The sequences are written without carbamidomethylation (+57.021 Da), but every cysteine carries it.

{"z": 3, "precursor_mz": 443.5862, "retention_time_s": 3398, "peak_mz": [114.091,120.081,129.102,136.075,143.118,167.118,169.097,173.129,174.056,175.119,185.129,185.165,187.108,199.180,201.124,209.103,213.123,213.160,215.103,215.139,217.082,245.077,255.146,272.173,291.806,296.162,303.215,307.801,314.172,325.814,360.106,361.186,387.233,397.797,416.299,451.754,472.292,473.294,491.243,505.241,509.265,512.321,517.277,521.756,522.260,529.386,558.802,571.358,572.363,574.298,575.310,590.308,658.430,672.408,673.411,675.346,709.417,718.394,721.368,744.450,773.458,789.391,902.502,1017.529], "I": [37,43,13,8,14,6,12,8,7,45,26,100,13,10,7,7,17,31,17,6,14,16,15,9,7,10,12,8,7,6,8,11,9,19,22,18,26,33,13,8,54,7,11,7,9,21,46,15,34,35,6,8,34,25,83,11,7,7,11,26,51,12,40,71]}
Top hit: VLVDEDEILKR
Estimated confidence: 99%
PTMs: none
Error: +1.5 ppm
Protein match: Embryo defective 1703 (KIW84_045466, A0A9D4XNW4)
Protein's organism: Pisum sativum
Residues whose order the peaks leave open: V1-L2
Matched peaks: 175.119 y1, 185.165 a2, 187.108 int VD-CO, 213.160 b2, 215.103 int VD, 217.082 int DE-CO, 245.077 int DE, 303.215 y2, 360.106 int DED, 387.233 y6²⁺, 416.299 y3, 451.754 y7²⁺, 509.265 y8²⁺, 529.386 y4, 558.802 y9²⁺, 658.430 y5, 773.458 y6, 902.502 y7, 1017.529 y8

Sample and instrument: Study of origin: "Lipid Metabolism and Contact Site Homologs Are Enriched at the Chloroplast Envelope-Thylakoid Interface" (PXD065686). Organism of origin: Lathyrus oleraceus. Conditions of this sample: material: chloroplast membrane fraction; extract: sucrose gradient membrane fraction, in-gel tryptic digest. Digestion protease: trypsin. The experiment used Orbitrap Eclipse as its mass spectrometer.